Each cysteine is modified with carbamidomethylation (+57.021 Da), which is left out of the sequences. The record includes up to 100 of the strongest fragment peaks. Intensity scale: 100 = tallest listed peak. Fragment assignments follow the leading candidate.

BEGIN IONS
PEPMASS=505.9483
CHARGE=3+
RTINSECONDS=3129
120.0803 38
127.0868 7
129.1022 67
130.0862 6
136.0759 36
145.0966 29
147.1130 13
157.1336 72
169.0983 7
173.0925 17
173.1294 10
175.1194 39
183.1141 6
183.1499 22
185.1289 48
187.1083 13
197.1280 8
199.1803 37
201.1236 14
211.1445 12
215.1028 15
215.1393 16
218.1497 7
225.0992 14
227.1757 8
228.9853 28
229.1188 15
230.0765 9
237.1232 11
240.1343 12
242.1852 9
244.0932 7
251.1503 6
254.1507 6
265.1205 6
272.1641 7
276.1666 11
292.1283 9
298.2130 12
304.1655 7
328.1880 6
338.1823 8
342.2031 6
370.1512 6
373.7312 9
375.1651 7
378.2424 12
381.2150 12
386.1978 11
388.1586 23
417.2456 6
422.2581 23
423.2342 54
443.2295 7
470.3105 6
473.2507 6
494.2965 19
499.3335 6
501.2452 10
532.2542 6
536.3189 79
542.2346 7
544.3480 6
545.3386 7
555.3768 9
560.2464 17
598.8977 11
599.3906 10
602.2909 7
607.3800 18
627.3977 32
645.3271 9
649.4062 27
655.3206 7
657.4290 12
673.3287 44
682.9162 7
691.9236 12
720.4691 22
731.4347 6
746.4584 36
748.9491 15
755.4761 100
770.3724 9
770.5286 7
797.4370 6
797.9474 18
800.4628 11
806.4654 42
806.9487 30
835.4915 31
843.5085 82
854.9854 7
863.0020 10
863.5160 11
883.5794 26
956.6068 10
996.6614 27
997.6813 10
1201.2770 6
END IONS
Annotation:
- 120.0803: imm. F
- 136.0759: imm. Y
- 145.0966: a2
- 173.0925: b2
- 175.1194: y1
- 276.1666: y2
- 338.1823: SHL internal
- 370.1512: YSH-H2O internal
- 373.7312: y6 2+
- 388.1586: YSH internal
- 422.2581: y7 2+
- 423.2342: y3
- 501.2452: YSHL internal
- 532.2542: a5
- 536.3189: y4
- 542.2346: b5-H2O
- 560.2464: b5
- 649.4062: y5
- 655.3206: b6-H2O
- 673.3287: b6
- 746.4584: y6
- 770.3724: b7
- 843.5085: y7
- 956.6068: y8
Peptide matches:
1. ATYSHLPPLLFTR, probability 0.99
Modified residues: none
Theoretical neutral mass: 1514.8245 Da
Matched intensity: 35%
Cleavages seen: 9 of 12
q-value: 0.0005
Order taken from the database: A1-T2, Y3-H5

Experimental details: The sample: organism: Metallosphaera javensis and Candidatus Micrarchaeota ARM-1; material: whole cells; treatment: co-culture with symbiont ARM-1. Proteins were cut into peptides with trypsin. Instrument = Orbitrap Exploris 480; fragmentation = HCD.